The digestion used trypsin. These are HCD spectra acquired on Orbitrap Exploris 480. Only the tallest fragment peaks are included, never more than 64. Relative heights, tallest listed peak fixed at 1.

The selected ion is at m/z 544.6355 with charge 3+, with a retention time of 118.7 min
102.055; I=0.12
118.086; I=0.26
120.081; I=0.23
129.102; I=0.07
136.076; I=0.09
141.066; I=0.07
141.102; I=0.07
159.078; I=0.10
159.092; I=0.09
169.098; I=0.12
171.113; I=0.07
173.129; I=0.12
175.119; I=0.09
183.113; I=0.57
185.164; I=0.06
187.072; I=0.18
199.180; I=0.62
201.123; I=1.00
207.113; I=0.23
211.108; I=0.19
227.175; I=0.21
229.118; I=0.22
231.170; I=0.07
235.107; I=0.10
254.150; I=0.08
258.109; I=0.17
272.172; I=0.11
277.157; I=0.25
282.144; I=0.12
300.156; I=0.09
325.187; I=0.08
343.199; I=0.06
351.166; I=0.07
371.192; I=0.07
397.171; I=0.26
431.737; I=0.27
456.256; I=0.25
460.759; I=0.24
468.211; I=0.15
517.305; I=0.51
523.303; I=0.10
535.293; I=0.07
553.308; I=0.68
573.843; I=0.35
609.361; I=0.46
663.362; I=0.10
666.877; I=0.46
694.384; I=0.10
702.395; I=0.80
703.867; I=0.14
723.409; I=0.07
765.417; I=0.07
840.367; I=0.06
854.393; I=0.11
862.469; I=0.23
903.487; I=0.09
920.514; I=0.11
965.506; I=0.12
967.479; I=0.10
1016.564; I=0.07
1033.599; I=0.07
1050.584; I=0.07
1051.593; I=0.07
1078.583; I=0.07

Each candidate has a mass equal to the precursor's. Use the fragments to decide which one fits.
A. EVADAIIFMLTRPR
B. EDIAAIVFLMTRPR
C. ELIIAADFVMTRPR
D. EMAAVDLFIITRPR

(A)

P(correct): 0.99
Annotation: 175.119 is y1, 272.172 is y2, 920.514 is y7, 460.759 is y7(2+), 1033.599 is y8, 517.305 is y8(2+), 573.843 is y9(2+), 609.361 is y10(2+), 666.877 is y11(2+), 702.395 is y12(2+), 229.118 is b2, 300.156 is b3, 903.487 is y7-NH3, 1016.564 is y8-NH3, 211.108 is b2-H2O, 282.144 is b3-H2O, 397.171 is b4-H2O, 468.211 is b5-H2O, 694.384 is b7-H2O, 102.055 is a1, 201.123 is a2, 159.078 is internal-AD-CO, 171.113 is internal-VA, 187.072 is internal-AD, 199.180 is internal-II-CO, 227.175 is internal-II, 258.109 is internal-ADA, 371.192 is internal-ADAI, 120.081 is imm F